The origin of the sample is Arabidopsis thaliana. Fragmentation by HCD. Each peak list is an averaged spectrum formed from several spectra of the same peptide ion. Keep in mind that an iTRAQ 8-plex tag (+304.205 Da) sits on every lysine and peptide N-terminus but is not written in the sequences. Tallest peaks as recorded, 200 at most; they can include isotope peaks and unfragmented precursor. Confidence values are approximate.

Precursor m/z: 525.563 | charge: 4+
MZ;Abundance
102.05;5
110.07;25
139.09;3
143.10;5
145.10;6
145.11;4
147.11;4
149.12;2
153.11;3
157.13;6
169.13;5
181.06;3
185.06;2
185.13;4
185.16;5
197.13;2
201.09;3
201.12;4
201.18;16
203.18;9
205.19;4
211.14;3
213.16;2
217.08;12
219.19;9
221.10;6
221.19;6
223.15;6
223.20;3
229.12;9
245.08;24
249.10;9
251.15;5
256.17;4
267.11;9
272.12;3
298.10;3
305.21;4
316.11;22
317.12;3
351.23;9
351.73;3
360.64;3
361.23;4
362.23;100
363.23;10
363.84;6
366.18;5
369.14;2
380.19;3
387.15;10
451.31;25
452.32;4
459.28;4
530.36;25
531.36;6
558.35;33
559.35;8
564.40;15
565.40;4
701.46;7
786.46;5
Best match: GPVIDEAALVEHLK - very high
Chemical formula: C81[13C]14H159N23[15N]2O27; Matched intensity: 82%; Backbone bonds with an ion: 7 of 13; Protein match: Glycerate dehydrogenase HPR, peroxisomal (HPR, Q9C9W5); Position in protein: 274-287; Residues the ladder does not order: I4-D5, E6-E11
Marked peaks:
* 102.05 = imm E
* 110.07 = imm H
* 157.13 = int AL-CO
* 169.13 = int PV-CO
* 185.13 = int AL
* 185.16 = int VI-CO
* 197.13 = int PV
* 201.09 = int EA
* 201.12 = int ID-CO
* 213.16 = int VI
* 217.08 = int DE-CO
* 223.15 = int HL-CO
* 229.12 = int ID
* 245.08 = int DE
* 249.10 = int EH-H2O
* 251.15 = int HL
* 256.17 = int AAL
* 267.11 = int EH
* 272.12 = int EAA
* 298.10 = int DEA-H2O
* 305.21 = cleaved tag
* 316.11 = int DEA
* 317.12 = int DEA M+1
* 351.23 = y3 2+
* 351.73 = y3 2+ M+1
* 362.23 = b1
* 363.23 = b1 M+1
* 366.18 = int VEH
* 380.19 = int EHL
* 387.15 = int DEAA
* 451.31 = y1
* 452.32 = y1 M+1
* 459.28 = b2
* 530.36 = a3
* 531.36 = a3 M+1
* 558.35 = b3
* 559.35 = b3 M+1
* 564.40 = y2
* 565.40 = y2 M+1
* 701.46 = y3
* 786.46 = b5